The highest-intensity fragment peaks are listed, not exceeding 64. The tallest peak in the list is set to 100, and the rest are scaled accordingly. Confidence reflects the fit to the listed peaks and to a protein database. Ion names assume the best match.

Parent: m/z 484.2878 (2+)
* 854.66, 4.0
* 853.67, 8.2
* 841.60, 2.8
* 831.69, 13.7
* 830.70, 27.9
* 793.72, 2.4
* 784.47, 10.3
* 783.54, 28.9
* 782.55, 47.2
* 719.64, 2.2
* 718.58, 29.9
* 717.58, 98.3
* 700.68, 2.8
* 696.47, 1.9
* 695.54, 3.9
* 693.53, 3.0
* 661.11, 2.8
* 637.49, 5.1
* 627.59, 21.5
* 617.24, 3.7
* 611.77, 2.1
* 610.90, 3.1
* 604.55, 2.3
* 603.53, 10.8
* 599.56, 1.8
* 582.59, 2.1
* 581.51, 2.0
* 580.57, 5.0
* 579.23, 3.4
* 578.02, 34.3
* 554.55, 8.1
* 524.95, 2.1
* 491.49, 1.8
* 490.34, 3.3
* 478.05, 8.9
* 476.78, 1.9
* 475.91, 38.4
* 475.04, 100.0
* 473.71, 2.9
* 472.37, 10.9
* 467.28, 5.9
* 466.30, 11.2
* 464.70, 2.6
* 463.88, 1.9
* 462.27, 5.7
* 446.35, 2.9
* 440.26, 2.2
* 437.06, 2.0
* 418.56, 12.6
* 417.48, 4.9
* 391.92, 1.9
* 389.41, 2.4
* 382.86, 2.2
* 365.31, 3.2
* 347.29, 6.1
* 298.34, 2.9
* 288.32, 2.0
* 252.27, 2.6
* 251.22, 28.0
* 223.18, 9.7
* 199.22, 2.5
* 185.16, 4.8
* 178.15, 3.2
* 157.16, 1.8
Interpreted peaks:
  475.04 precursor-H2O(2+)
  717.58 y6
  718.58 y6 M+1
  251.22 b2
  830.70 y7
  831.69 y7 M+1
  472.37 y4-H2O
  603.53 y5
  223.18 a2
  347.29 b3-H2O
  490.34 y4
  365.31 b3
  793.72 b7
  389.41 y3
  604.55 y5 M+1
Likeliest peptide: HLNLTLTR (99%)
PTMs: none
Formula: C42H74N14O12
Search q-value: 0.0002
Residues the ladder does not order: L6-T7

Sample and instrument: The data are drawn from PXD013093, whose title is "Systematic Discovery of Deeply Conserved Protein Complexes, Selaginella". The sample derives from Selaginella moellendorffii. Recorded for this sample: run type: fraction series; material: green tissue; extract: native protein extract, size exclusion chromatography; fraction: SEC fraction 12. Protein digestion was performed with trypsin. The instrument was Orbitrap Fusion Lumos. MS2 resolution: low (0.5 m/z tolerance).